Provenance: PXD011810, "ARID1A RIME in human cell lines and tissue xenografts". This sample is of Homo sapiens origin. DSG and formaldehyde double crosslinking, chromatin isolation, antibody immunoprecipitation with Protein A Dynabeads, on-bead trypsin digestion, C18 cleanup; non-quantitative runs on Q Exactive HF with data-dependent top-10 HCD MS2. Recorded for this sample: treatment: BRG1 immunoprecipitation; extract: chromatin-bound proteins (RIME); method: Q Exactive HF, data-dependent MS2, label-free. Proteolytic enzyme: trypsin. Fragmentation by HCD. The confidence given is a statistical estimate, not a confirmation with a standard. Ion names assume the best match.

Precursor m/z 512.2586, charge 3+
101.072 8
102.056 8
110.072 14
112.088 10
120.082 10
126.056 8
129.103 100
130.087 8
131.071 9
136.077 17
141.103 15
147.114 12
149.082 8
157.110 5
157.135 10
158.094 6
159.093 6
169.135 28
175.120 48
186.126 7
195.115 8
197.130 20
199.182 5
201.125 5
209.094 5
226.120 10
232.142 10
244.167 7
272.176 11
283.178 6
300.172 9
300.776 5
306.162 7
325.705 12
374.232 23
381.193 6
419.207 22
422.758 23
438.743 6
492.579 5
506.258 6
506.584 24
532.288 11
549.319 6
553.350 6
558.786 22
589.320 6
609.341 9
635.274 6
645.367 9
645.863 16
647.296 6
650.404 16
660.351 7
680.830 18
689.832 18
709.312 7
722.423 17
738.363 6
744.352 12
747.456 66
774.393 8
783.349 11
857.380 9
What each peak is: {"175.120": "y1", "381.193": "y6(2+)", "558.786": "y9(2+)", "689.832": "y11(2+)", "419.207": "b3", "532.288": "b4", "660.351": "b5", "774.393": "b6", "680.830": "b11(2+)", "157.110": "y1-H2O", "158.094": "y1-NH3", "647.296": "y5-NH3", "744.352": "y6-NH3", "506.258": "precursor-H2O(3+)", "506.584": "precursor-NH3(3+)", "101.072": "imm Q", "112.088": "imm R-NH3", "120.082": "imm F"}
Proposed peptides:
* RFDLQNPSRMDR (confidence 0.99)
Mods: none
Backbone bonds with an ion: 6 of 11
From protein: SWI/SNF complex subunit SMARCC1 (SMARCC1, Q92922)
Residues: 136-147
Organism: Homo sapiens
Order not fixed by the main ion series: F2-D3, P7-D11